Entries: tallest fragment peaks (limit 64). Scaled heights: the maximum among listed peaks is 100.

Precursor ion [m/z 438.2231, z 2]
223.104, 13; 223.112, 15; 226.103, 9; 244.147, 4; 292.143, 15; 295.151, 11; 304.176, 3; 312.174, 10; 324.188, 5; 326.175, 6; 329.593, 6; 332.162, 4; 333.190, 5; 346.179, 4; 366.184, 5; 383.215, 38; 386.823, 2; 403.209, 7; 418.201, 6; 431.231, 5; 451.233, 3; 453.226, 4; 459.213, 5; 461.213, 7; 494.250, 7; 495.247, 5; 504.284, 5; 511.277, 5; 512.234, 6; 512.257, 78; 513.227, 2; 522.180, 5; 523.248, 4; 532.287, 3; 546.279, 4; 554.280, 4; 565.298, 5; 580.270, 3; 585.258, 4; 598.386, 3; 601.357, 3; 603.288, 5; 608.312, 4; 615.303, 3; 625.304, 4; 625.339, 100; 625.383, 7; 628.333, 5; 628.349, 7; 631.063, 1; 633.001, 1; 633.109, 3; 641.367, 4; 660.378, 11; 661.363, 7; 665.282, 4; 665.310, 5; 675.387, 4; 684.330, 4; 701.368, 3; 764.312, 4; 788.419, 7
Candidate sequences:
#1 SYLEAHR: 99%
PTMs: none
Chemical formula: C38H58N12O12
Precursor mass error: +2.2 ppm
Intensity explained: 53%
From protein: Uronate isomerase (uxaC, B8H5V4)
Position in protein: 228-234
Species: Caulobacter vibrioides
Ions assigned:
625.339	y5+
512.257	y4+
383.215	y3+
223.104	a2+
295.151	y2-NH3+
312.174	y2+
788.419	y6+
494.250	y4-H2O+
366.184	y3-NH3+
608.312	y5-NH3+
346.179	b3-H2O+
451.233	int LEAH

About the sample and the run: organism=Caulobacter vibrioides NA1000. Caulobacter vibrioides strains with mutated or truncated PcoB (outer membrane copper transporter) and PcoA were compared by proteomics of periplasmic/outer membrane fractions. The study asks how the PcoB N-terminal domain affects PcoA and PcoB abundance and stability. Conditions of this sample: strain: NA1000; medium: PYE. Proteins were cut into peptides with trypsin. Spectra were acquired on timsTOF Pro.